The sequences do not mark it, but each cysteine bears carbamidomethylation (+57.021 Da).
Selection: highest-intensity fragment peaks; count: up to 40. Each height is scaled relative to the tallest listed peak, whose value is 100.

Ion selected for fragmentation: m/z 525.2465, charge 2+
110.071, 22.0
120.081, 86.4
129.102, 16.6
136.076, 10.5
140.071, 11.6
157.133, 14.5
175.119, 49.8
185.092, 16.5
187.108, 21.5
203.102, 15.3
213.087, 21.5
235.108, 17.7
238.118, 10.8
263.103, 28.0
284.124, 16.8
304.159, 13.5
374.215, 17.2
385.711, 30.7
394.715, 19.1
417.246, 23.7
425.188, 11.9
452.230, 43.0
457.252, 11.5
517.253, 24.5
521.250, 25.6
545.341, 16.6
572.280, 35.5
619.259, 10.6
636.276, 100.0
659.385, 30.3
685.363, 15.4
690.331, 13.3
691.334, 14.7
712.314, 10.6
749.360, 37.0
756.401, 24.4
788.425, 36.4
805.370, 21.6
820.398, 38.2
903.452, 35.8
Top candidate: SIHNYMER, 0.98
Modified residues: none; Elemental formula: C44H68N14O14S; Theoretical neutral mass: 1048.4760 Da; Precursor error: +2.3 ppm; Matched intensity: 16%; Backbone bonds with an ion: 5 of 7; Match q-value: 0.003
Fragment ions:
immonium H 110.071
immonium Y 136.076
y1 175.119
y2 304.159
y6 2+ 425.188
b4 452.230
y5 712.314
Likely also present: ETALDM[Oxidation]AQR/2 at m/z 525.74, with y3 374.215, y4 521.250, y5 636.276, y6 749.360, y7 820.398

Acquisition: Sample source (organism): Scophthalmus maximus. The sample: material: liver lipid droplets; time: 48 hours post-injection; treatment: PBS injection (control). Peptides were generated by digestion with trypsin. MS/MS on Q Exactive HF, fragmentation by HCD.